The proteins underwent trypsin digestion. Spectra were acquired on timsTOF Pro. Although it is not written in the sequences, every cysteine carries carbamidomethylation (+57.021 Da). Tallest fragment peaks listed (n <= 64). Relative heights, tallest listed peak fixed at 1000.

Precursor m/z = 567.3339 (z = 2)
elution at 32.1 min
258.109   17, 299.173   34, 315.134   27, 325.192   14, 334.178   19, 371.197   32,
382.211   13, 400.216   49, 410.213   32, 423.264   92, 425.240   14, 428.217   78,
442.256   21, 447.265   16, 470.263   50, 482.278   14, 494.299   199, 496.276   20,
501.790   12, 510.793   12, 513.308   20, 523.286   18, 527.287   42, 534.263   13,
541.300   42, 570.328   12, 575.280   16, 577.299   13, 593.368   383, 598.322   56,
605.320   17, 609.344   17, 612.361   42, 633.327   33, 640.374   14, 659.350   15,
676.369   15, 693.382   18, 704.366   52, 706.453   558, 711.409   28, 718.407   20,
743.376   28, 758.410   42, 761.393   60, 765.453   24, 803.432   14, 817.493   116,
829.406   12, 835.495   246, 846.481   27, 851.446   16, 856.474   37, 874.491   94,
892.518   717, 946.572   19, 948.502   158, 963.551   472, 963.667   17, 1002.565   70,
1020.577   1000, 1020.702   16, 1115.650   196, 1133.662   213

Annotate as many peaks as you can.
  423.26 y3
  494.30 y4
  593.37 y5
  706.45 y6
  835.50 y7
  892.52 y8
  963.55 y9
  482.28 y9^2
  1020.58 y10
  510.79 y10^2
  299.17 b4
  428.22 b5
  541.30 b6
  640.37 b7
  711.41 b8
  817.49 y7-18
  1002.57 y10-18
  501.79 y10-18^2
  523.29 b6-18
  513.31 a6
  1133.66 parent
  258.11 int. AGE
  315.13 int. GAGE
  334.18 int. VAY
  371.20 int. AGEI
  447.27 int. IVAY

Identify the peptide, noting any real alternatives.
#1 LGAGEIVAYLK (99%)

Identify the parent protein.
Dolichol-phosphate mannosyltransferase subunit 1 (AM587_10015117, A0A0W8CL21), residues 221 to 231 (not unique: other genes encoding it, 2).